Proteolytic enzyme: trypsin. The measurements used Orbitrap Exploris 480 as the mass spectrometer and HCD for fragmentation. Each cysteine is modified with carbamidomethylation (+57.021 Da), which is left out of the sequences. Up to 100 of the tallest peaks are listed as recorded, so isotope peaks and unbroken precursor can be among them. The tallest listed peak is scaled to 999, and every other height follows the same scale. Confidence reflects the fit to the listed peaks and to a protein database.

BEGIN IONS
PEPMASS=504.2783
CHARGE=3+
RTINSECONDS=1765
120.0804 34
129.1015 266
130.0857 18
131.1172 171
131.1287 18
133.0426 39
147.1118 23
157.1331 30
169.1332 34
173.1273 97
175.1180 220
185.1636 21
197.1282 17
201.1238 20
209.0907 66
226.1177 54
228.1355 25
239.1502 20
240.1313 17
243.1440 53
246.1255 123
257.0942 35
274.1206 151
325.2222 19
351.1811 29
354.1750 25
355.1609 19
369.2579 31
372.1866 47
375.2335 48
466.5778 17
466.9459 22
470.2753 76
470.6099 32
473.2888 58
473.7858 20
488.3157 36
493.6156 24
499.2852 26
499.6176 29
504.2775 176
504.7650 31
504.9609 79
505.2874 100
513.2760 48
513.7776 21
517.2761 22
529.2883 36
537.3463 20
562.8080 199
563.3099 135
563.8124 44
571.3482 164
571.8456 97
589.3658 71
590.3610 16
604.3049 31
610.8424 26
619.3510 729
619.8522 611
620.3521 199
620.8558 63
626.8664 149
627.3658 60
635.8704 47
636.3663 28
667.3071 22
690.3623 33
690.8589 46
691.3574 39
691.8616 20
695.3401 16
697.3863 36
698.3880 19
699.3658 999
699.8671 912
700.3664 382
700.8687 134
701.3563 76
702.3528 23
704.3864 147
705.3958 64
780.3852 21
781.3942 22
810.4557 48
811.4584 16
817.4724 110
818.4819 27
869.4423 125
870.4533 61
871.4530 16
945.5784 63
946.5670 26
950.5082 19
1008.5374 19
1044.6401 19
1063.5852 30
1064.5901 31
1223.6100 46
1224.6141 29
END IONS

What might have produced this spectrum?
ICLVRPAPSNIDR
P(correct): 99%

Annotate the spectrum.
imm C(cam) at 133.0426, y1 at 175.1180, a2 at 246.1255, b2 at 274.1206, y6(2+) at 351.1811, internal LVR at 369.2579, y12(3+) at 466.5778, precursor(3+) at 504.2775, y9(2+) at 513.2760, y9(2+) isotope at 513.7776, internal CLVR at 529.2883, y10(2+) at 562.8080, y10(2+) isotope at 563.3099, y10(2+) 2nd isotope at 563.8124, y5 at 604.3049, y11-17(2+) at 610.8424, y11(2+) at 619.3510, y11(2+) isotope at 619.8522, y11(2+) 2nd isotope at 620.3521, y11(2+) 3rd isotope at 620.8558, y12-18(2+) at 690.3623, y12-17(2+) at 690.8589, y12-17(2+) isotope at 691.3574, y12-17(2+) 2nd isotope at 691.8616, y12(2+) at 699.3658, y12(2+) isotope at 699.8671, y12(2+) 2nd isotope at 700.3664, y12(2+) 3rd isotope at 700.8687, y6 at 701.3563, b7 at 810.4557, b7 isotope at 811.4584, y8 at 869.4423, y8 isotope at 870.4533, y8 2nd isotope at 871.4530